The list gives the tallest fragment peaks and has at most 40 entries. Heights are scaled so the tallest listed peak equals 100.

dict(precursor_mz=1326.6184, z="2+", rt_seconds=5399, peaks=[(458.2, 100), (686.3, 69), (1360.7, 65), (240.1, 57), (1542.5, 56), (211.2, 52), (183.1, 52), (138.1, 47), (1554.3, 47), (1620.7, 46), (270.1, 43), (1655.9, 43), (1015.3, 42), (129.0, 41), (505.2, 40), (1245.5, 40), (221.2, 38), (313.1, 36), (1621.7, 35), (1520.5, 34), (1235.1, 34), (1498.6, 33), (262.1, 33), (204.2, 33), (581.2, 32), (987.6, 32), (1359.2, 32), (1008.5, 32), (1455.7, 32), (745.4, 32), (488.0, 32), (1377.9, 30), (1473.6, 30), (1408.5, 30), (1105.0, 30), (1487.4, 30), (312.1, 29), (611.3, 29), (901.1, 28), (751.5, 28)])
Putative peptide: ASVLQMDSSIFLDDDSNQPMPVSR
ID confidence: 0.90
Modified residues: none
Chemical formula: C111H178N30O41S2
Precursor mass error: +0.6 ppm
Matched intensity: 32%
Bond coverage: 8 of 23
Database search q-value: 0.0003
Order taken from the database: A1-D7, S8-I10, D14-Q18, P19-M20, P21-V22, S23-R24
Fragment ions: 262.1 y2, 458.2 y4, 686.3 y6, 1245.5 y11, 1360.7 y12, 1473.6 y13, 1620.7 y14, 745.4 b7, 240.1 b3-H2O, 1621.7 y14 iso1

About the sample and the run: Species: Mus musculus. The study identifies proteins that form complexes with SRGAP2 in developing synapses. Proteins were proteolysed with trypsin. These are HCD spectra acquired on Orbitrap Fusion. MS2 resolution: low (0.5 m/z tolerance).